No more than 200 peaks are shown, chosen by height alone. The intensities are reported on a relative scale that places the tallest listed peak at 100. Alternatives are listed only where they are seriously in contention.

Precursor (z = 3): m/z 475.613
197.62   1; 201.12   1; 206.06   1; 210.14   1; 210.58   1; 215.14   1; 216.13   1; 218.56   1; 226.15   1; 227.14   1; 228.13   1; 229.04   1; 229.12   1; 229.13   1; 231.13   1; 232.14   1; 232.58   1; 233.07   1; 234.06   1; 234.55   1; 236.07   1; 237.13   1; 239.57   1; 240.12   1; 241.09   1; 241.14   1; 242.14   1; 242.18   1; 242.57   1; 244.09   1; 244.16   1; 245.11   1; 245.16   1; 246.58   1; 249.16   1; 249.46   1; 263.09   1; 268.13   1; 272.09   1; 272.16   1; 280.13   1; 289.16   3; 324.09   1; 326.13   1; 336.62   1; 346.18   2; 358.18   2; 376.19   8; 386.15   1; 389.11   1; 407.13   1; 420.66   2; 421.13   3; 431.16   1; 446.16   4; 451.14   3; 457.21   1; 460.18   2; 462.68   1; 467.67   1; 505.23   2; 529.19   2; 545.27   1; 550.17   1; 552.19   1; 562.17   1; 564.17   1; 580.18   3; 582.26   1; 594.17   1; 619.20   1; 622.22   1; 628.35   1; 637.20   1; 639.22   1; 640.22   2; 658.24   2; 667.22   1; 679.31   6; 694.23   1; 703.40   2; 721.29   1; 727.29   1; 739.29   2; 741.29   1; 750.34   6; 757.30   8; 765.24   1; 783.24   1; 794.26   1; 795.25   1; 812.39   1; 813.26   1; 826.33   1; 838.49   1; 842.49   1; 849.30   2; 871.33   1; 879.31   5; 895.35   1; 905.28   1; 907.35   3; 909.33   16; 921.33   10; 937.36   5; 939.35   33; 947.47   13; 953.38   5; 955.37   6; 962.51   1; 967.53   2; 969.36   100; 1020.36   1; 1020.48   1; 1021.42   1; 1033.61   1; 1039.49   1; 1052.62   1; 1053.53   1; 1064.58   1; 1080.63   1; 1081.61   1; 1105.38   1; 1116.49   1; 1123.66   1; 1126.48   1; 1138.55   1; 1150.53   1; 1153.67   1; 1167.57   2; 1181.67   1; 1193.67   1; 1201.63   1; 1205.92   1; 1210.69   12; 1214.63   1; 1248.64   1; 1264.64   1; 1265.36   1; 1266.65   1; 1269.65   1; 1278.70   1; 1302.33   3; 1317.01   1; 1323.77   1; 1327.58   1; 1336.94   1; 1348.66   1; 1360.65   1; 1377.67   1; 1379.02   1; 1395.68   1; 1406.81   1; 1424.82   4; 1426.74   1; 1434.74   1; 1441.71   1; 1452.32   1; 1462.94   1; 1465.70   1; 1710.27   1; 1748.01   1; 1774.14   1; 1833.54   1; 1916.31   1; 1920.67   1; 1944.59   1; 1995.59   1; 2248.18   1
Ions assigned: 244.16 y2 +PK, 1123.66 y10, 1210.69 y11 +S, 1323.77 y12 +I, 215.14 b2 +TI, 842.49 b8, 1052.62 b10 +PL, 1181.67 b11 +E, 1278.70 b12 +P, 226.15 y2-H2O, 227.14 y2-NH3, 1193.67 y11-NH3, 1153.67 a11, 1424.82 precursor
Rank 1: TISKARGQPLEPK
Estimated confidence: about even

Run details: This one is from Mus musculus. The sample was digested using trypsin. Data were collected on timsTOF Pro 2. Peaks come from MaxQuant's processed lists, in which most multiply charged fragments are given as 1+.